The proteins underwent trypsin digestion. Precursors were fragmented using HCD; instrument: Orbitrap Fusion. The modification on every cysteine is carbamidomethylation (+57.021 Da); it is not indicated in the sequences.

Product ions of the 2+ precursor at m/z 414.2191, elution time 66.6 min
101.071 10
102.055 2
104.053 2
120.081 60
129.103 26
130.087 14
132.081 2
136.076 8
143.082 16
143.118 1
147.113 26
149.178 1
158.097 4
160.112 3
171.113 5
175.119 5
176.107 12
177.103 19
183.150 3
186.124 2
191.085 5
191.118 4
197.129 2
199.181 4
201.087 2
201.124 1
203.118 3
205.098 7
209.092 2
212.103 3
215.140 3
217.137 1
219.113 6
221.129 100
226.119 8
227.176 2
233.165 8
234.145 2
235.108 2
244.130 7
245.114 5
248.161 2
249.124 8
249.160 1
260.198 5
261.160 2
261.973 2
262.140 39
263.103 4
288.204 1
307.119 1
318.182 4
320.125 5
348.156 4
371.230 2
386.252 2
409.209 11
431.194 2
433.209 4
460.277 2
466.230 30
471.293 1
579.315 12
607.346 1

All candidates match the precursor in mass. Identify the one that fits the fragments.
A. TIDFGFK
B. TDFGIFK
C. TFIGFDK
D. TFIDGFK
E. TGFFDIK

Select C (TFIGFDK). The number of matched b and y ions is 2 for A, 1 for B, 6 for C, 4 for D and 2 for E.

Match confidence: 99%
Fragment ions:
* 120.081 = F immonium
* 129.103 = y1-H2O
* 130.087 = y1-NH3
* 143.118 = internal-IG-CO
* 147.113 = y1
* 171.113 = internal-IG
* 177.103 = internal-GF-CO
* 205.098 = internal-GF
* 221.129 = a2
* 233.165 = internal-FI-CO
* 235.108 = internal-FD-CO
* 244.130 = y2-H2O
* 245.114 = y2-NH3
* 249.124 = b2
* 261.160 = internal-FI
* 262.140 = y2
* 263.103 = internal-FD
* 318.182 = internal-FIG
* 320.125 = internal-GFD
* 409.209 = y3
* 433.209 = internal-IGFD
* 466.230 = y4
* 579.315 = y5